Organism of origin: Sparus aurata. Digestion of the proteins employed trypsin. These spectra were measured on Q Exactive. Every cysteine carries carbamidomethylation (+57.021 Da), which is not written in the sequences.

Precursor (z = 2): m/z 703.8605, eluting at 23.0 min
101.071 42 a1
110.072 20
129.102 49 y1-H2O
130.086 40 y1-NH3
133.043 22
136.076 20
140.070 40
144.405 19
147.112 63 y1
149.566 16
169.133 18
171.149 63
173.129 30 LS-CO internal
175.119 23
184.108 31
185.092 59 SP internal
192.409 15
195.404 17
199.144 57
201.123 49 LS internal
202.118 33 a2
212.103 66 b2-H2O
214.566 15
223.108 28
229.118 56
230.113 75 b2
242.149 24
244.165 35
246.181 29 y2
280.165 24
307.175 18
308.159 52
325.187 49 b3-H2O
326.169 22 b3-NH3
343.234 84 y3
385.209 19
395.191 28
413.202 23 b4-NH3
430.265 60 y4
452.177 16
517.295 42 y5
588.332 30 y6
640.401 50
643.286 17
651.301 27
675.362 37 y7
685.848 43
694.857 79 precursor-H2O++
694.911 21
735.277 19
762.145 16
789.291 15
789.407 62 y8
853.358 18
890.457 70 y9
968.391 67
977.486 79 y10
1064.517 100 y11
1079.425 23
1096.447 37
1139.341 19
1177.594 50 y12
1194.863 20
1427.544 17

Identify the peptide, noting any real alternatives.
QTLSSTNSASSPVK
Estimated confidence: almost certain, 99%